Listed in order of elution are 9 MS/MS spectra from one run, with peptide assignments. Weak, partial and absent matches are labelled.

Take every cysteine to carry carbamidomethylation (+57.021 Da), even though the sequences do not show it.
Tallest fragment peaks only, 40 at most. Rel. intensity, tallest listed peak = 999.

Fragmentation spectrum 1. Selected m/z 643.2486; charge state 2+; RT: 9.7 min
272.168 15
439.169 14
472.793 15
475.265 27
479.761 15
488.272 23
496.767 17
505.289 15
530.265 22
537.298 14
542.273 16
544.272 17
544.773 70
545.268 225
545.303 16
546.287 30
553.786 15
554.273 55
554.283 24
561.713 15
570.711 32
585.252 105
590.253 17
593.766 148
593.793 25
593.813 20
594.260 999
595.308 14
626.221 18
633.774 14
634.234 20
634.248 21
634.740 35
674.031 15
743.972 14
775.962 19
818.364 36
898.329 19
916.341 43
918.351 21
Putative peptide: unidentified
Precursor neutral mass: 1284.483 Da

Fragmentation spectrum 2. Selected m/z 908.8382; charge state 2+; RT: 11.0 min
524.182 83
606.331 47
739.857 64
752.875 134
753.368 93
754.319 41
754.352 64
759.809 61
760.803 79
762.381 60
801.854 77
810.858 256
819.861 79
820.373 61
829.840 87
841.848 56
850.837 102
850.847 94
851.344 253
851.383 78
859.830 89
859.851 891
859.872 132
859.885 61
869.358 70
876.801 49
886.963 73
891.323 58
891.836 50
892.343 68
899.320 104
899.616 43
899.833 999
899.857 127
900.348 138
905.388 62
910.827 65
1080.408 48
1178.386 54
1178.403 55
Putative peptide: EAS[+79.9663]RES[+79.9663]SRDTS[+79.9663]PVR - very weak or EAS[+79.9663]RESS[+79.9663]RDTS[+79.9663]PVR - very weak or EASRES[+79.9663]S[+79.9663]RDTS[+79.9663]PVR - very weak
Precursor neutral mass: 1815.662 Da
Ions assigned (first sequence): 524.18 = b4, 754.32 = y6, 759.81 = y12-H3PO4^2+, 859.85 = precursor-H3PO4^2+, 899.83 = precursor-H2O^2+, 1080.41 = b9-H3PO4, 1178.39 = b9

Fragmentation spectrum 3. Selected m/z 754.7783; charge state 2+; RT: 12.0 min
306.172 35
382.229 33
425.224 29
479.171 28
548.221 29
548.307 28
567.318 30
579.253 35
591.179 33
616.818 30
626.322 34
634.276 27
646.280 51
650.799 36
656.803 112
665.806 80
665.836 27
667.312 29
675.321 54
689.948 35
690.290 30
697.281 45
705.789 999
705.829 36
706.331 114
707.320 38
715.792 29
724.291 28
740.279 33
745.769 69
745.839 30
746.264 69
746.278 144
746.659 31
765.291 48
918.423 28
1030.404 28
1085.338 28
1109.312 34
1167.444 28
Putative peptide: RRS[+79.9663]PS[+79.9663]PYYS[+79.9663]R - weak or RRS[+79.9663]PS[+79.9663]PYY[+79.9663]SR - very weak or RRS[+79.9663]PS[+79.9663]PY[+79.9663]YSR - very weak
Precursor neutral mass: 1507.542 Da
Ions assigned (first sequence): 382.23 = b3-H3PO4, 646.28 = b5-H3PO4, 667.31 = y5-H3PO4, 705.79 = precursor-H3PO4^2+, 745.77 = precursor-H2O^2+, 746.26 = precursor-NH3^2+, 765.29 = y5, 1167.44 = b8

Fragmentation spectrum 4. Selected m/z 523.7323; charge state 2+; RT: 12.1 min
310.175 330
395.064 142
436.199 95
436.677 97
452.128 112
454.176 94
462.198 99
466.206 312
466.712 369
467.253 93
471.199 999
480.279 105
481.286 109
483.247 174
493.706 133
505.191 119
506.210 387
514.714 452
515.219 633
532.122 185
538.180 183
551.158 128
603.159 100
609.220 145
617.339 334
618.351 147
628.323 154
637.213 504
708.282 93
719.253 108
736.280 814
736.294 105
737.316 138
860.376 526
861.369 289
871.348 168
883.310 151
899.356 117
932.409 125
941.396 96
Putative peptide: NAY[+79.9663]HAVYK at M+1 - very strong
Modified residues: phosphorylation on Y3 | Calculated mass: 1044.4430 Da | Taxon: Homo sapiens | Precursor neutral mass: 1045.450 Da (M+1 peak)
Ions assigned: 310.18 = y2, 452.13 = AY[+79.9663]H internal, 466.21 = y7^2+, 466.71 = y7^2+ iso1, 480.28 = y4, 514.71 = precursor-NH3^2+, 515.22 = precursor-NH3^2+ iso1, 609.22 = a5, 617.34 = y5, 637.21 = b5, 708.28 = a6, 719.25 = b6-NH3, 736.28 = b6, 860.38 = y6, 871.35 = a7, 899.36 = b7

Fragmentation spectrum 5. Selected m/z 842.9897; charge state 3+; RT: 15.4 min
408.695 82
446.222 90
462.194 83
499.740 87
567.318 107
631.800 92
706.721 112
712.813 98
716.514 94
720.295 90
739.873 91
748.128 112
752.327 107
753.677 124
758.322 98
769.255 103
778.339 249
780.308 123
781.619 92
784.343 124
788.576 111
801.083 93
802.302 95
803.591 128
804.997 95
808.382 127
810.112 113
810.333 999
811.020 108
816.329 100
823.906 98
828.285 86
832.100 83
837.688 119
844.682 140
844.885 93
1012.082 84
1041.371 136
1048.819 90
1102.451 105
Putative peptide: RQRGS[+79.9663]ETGS[+79.9663]ETHES[+79.9663]DLAPSDK - very weak or RQRGS[+79.9663]ETGSET[+79.9663]HES[+79.9663]DLAPSDK - very weak or RQRGSETGS[+79.9663]ET[+79.9663]HES[+79.9663]DLAPSDK - very weak or RQRGS[+79.9663]ET[+79.9663]GSETHES[+79.9663]DLAPSDK - very weak
Precursor neutral mass: 2525.947 Da
Ions assigned (first sequence): 446.22 = y4, 567.32 = b5-H3PO4, 810.33 = precursor-H3PO4^3+, 1041.37 = b17^2+

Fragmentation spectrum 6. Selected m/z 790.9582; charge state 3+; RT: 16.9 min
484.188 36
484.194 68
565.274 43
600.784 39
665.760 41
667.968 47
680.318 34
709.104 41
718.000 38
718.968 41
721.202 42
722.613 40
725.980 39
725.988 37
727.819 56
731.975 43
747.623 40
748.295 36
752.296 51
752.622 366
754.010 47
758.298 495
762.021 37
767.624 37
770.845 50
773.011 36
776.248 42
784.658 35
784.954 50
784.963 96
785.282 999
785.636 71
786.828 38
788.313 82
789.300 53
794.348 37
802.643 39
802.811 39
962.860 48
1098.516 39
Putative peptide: no confident match
Precursor neutral mass: 2369.853 Da

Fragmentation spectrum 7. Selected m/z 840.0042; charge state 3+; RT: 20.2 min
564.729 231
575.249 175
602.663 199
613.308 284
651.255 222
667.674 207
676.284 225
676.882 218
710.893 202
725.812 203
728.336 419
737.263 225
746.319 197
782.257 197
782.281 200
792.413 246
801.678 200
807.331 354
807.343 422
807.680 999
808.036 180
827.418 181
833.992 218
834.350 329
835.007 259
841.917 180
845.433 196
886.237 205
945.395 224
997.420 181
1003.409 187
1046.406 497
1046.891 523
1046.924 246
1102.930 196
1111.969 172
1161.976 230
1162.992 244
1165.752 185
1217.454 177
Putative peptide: PSEISDS[+79.9663]QGSDSEYEVDSNHQK - very weak or PSEISDSQGS[+79.9663]DSEYEVDSNHQK - very weak or PSEIS[+79.9663]DSQGSDSEYEVDSNHQK - very weak or PSEISDSQGSDS[+79.9663]EYEVDSNHQK - very weak
Taxon: Homo sapiens | Precursor neutral mass: 2516.991 Da
Ions assigned (first sequence): 613.31 = y5, 725.81 = y12^2+, 728.34 = y6, 807.34 = precursor-H3PO4^3+, 807.68 = precursor-H3PO4^3+ iso1, 1046.41 = y18^2+

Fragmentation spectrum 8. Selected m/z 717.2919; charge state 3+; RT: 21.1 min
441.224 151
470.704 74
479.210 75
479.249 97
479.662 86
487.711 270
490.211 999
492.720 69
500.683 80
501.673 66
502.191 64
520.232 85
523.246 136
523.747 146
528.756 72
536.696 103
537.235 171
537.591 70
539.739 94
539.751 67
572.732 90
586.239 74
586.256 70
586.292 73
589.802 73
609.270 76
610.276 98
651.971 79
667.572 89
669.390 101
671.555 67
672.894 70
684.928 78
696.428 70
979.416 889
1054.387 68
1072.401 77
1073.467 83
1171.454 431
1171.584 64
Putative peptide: RSS[+79.9663]QPS[+79.9663]PTAVPASDS[+79.9663]PPTK - very weak or RS[+79.9663]SQPS[+79.9663]PTAVPASDS[+79.9663]PPTK - very weak
Precursor neutral mass: 2148.854 Da
Ions assigned (first sequence): 441.22 = b4-H3PO4, 487.71 = b9-H3PO4^2+, 490.21 = y9^2+, 536.70 = b9^2+, 537.24 = b10-H3PO4^2+, 539.74 = y10^2+, 586.24 = b10^2+, 609.27 = y5, 979.42 = y9, 1054.39 = b9-H2O, 1072.40 = b9, 1073.47 = b10-H3PO4, 1171.45 = b10

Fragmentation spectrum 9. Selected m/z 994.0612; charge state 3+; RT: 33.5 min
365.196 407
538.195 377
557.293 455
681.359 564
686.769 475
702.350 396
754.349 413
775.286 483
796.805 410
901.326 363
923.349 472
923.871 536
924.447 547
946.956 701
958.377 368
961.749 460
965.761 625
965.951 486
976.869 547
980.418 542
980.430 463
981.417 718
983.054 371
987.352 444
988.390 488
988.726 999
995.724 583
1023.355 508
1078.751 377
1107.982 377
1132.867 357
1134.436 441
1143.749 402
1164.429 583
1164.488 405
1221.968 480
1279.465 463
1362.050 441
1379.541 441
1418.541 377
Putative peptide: unknown
Precursor neutral mass: 2979.162 Da

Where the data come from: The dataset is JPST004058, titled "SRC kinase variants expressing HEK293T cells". The sample was sourced from Homo sapiens. Experimental condition: strain: HEK293T; material: cell lysate; extract: TiO2 phosphopeptide enrichment. Protease: trypsin.